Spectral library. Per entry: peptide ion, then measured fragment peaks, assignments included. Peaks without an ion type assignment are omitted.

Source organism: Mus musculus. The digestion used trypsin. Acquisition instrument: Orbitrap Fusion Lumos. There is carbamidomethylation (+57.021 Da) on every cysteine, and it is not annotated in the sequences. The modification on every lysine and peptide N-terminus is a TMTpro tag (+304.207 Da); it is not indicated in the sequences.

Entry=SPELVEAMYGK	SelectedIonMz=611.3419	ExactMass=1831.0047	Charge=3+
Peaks
136.075, Intensität 174 <imm. Y>
173.092, Intensität 14 <internal EA-CO>
201.086, Intensität 28 <internal EA>
201.123, Intensität 20 <internal VE-CO>
213.159, Intensität 14 <internal LV>
229.118, Intensität 82 <internal VE>
243.134, Intensität 30 <internal EL>
300.155, Intensität 25 <internal VEA>
305.214, Intensität 89 <cleaved tag>
392.246, Intensität 144 <b1>
451.320, Intensität 272 <y1>
508.341, Intensität 450 <y2>
590.346, Intensität 22 <a3>
618.342, Intensität 553 <b3>
671.404, Intensität 266 <y3>
703.431, Intensität 69 <a4>
713.415, Intensität 25 <b4-H2O>
731.425, Intensität 999 <b4>
802.444, Intensität 72 <y4>
812.483, Intensität 14 <b5-H2O>
830.494, Intensität 281 <b5>
873.482, Intensität 36 <y5>
959.537, Intensität 116 <b6>
1030.573, Intensität 68 <b7>
Confidence: very high

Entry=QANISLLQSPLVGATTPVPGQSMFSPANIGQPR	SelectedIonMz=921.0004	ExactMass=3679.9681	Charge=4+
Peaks
120.081, Intensität 306 <imm. F>
155.081, Intensität 90 <internal PG>
175.119, Intensität 223 <y1>
183.149, Intensität 171 <internal PL-CO>
185.092, Intensität 117 <internal SP>
198.087, Intensität 95 <internal QS-H2O>
201.123, Intensität 93 <internal IS>
211.144, Intensität 187 <internal PL>
216.097, Intensität 82 <internal QS>
228.134, Intensität 95 <internal NI>
255.145, Intensität 163 <y2-NH3>
272.172, Intensität 210 <y2>
283.140, Intensität 296 <internal PGQ>
298.176, Intensität 121 <internal SPL>
305.214, Intensität 311 <cleaved tag>
370.172, Intensität 108 <internal PGQS>
400.231, Intensität 82 <y3>
433.273, Intensität 301 <b1>
457.252, Intensität 169 <y4>
504.310, Intensität 169 <b2>
618.353, Intensität 540 <b3>
684.379, Intensität 100 <y6>
731.438, Intensität 380 <b4>
800.459, Intensität 896 <b5-H2O>
818.470, Intensität 574 <b5>
852.469, Intensität 999 <y8>
913.542, Intensität 454 <b6-H2O>
931.554, Intensität 505 <b6>
939.502, Intensität 653 <y9>
1044.638, Intensität 448 <b7>
1086.569, Intensität 569 <y10>
1172.697, Intensität 272 <b8>
1217.609, Intensität 198 <y11>
1241.715, Intensität 127 <b9-H2O>
1259.728, Intensität 210 <b9>
1304.644, Intensität 374 <y12>
1489.719, Intensität 93 <y14>
1586.774, Intensität 919 <y15>
1782.898, Intensität 245 <y17>
Confidence: very high

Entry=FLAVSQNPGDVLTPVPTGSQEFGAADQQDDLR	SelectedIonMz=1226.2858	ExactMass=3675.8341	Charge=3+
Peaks
171.112, Intensität 107 <internal AV>
175.118, Intensität 256 <y1>
181.097, Intensität 88 <internal TP-H2O>
199.108, Intensität 83 <internal TP>
216.098, Intensität 114 <internal SQ>
256.129, Intensität 85 <internal PTG>
270.108, Intensität 726 <internal PGD>
288.203, Intensität 459 <y2>
305.214, Intensität 249 <cleaved tag>
369.177, Intensität 169 <internal PGDV>
384.150, Intensität 84 <internal NPGD>
403.229, Intensität 138 <y3>
452.283, Intensität 450 <b1>
482.259, Intensität 82 <internal PGDVL>
565.367, Intensität 478 <b2>
600.263, Intensität 82 <internal PTGSQE>
636.404, Intensität 999 <b3>
735.472, Intensität 895 <b4>
756.365, Intensität 80 <y6-H2O>
774.373, Intensität 455 <y6>
822.504, Intensität 223 <b5>
889.402, Intensität 79 <y7>
917.912, Intensität 151 <y17 2+>
932.550, Intensität 233 <b6-H2O>
950.562, Intensität 142 <b6>
960.436, Intensität 145 <y8>
1031.472, Intensität 102 <y9>
1064.604, Intensität 572 <b7>
1088.495, Intensität 409 <y10>
1235.563, Intensität 307 <y11>
1316.678, Intensität 299 <b10-NH3>
1333.705, Intensität 149 <b10>
1364.610, Intensität 109 <y12>
1834.825, Intensität 197 <y17>
Confidence: very high

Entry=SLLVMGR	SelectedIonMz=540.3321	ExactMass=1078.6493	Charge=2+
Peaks
112.087, Intensität 29 <imm. R-NH3>
158.092, Intensität 80 <y1-NH3>
175.119, Intensität 320 <y1>
215.114, Intensität 78 <y2-NH3>
232.140, Intensität 54 <y2>
305.214, Intensität 150 <cleaved tag>
326.243, Intensität 28 <internal LLV>
346.154, Intensität 115 <y3-NH3>
363.181, Intensität 77 <y3>
392.246, Intensität 91 <b1>
462.249, Intensität 65 <y4>
477.335, Intensität 27 <a2>
487.320, Intensität 28 <b2-H2O>
505.330, Intensität 219 <b2>
575.331, Intensität 33 <y5>
590.419, Intensität 23 <a3>
618.414, Intensität 432 <b3>
688.417, Intensität 52 <y6>
689.488, Intensität 28 <a4>
717.482, Intensität 233 <b4>
1079.655, Intensität 999 <precursor>
Confidence: very high